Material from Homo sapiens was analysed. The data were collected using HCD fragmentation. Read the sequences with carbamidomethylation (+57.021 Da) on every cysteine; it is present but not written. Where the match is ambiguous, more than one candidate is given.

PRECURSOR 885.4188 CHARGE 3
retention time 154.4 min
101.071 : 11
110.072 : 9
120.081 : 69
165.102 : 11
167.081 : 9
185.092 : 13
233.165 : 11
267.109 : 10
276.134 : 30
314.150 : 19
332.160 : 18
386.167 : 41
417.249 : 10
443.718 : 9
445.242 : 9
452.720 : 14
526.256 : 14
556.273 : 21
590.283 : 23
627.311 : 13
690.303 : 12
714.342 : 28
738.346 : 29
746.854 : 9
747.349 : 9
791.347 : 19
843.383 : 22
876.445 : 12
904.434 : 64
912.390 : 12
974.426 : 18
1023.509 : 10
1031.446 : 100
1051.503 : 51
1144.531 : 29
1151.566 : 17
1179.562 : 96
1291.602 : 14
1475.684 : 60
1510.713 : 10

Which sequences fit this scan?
{"FRCPETLFQPSFIGMESAGIHET": 0.99}

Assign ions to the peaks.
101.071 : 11 imm(Q)
110.072 : 9 imm(H)
120.081 : 69 imm(F)
165.102 : 11 ?
167.081 : 9 int. PS-H2O
185.092 : 13 int. PS
233.165 : 11 ?
267.109 : 10 int. HE
276.134 : 30 int. FQ
314.150 : 19 int. PSF-H2O
332.160 : 18 int. PSF
386.167 : 41 y3
417.249 : 10 ?
443.718 : 9 b7-H2O²⁺
445.242 : 9 int. PSFI
452.720 : 14 b7²⁺
526.256 : 14 b8²⁺
556.273 : 21 y5
590.283 : 23 b9²⁺
627.311 : 13 y6
690.303 : 12 b5
714.342 : 28 y7
738.346 : 29 y14²⁺
746.854 : 9 b12-H2O²⁺
747.349 : 9 b12-NH3²⁺
791.347 : 19 b6
843.383 : 22 y8
876.445 : 12 a7
904.434 : 64 b7
912.390 : 12 ?
974.426 : 18 y9
1023.509 : 10 a8
1031.446 : 100 y10
1051.503 : 51 b8
1144.531 : 29 y11
1151.566 : 17 a9
1179.562 : 96 b9
1291.602 : 14 y12
1475.684 : 60 y14
1510.713 : 10 b12

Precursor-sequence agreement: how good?
Since the calculated m/z is 885.4174, the error works out to +1.5 ppm.